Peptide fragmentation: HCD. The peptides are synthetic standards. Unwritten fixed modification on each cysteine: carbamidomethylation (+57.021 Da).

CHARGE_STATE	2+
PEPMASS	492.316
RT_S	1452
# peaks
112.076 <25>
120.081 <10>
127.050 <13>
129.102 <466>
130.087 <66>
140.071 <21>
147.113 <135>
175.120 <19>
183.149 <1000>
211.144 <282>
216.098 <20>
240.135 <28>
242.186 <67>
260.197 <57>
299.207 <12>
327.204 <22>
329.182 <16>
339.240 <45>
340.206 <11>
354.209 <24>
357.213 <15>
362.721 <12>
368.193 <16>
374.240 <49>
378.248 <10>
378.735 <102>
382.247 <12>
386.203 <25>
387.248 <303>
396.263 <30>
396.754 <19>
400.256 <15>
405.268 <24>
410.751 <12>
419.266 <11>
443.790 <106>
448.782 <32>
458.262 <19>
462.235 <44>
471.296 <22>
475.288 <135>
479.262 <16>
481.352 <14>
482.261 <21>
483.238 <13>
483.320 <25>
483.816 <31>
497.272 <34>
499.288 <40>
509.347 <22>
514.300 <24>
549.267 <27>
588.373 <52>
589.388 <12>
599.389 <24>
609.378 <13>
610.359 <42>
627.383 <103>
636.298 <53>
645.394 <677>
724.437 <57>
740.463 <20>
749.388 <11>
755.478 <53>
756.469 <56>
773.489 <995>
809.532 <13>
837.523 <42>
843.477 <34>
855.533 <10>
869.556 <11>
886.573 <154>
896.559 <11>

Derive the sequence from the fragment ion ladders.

In neutral form, the 2+ precursor at m/z 492.316 has a mass of 982.617 Da.

With water plus a proton (19.018) as the starting point, the y ladder from the C-terminus reads:
y1 147.113: +128.095 = K
y2 260.197: +113.084 = L/I
y3 374.240: +114.043 = N
y4 475.288: +101.048 = T
y5 588.373: +113.085 = L/I
y6 645.394: +57.021 = G
y7 773.489: +128.095 = K
y8 886.573: +113.084 = L/I
How far from the last y ion to MH+? 97.05 = P

b ions read from the N-terminal end; the starting point is a proton (1.007):
b2 211.144: +210.137 = tentatively L/I + P, order unknown
b3 339.240: +128.096 = K
b4 396.263: +57.023 = G
b5 509.347: +113.084 = L/I
b7 724.437: +215.090 = tentatively N + T, or Q + S, order unknown
b8 837.523: +113.086 = L/I
MH+ less water exceeds the last b ion by 128.09, corresponding to K

We match the spectrum to PIKGITNLK, calculated mass 982.618 Da. The masses do not tell L from I, so that choice is not read from the ladders.

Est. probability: 0.99
Fragment assignments:
- 129.102: y1-H2O
- 130.087: y1-NH3
- 147.113: y1
- 183.149: a2
- 211.144: b2
- 216.098: int(TN)
- 242.186: y2-H2O
- 260.197: y2
- 299.207: int(IKG)
- 329.182: int(ITN)
- 339.240: b3
- 354.209: b7-NH3++
- 357.213: y3-NH3
- 362.721: b7++
- 374.240: y3
- 378.248: b4-H2O
- 378.735: y7-NH3++
- 386.203: int(GITN)
- 387.248: y7++
- 396.263: b4
- 400.256: int(KGIT)
- 410.751: b8-NH3++
- 419.266: b8++
- 443.790: y8++
- 458.262: y4-NH3
- 475.288: y4
- 481.352: a5
- 509.347: b5
- 588.373: y5
- 627.383: y6-H2O
- 645.394: y6
- 724.437: b7
- 755.478: y7-H2O
- 756.469: y7-NH3
- 773.489: y7
- 837.523: b8
- 886.573: y8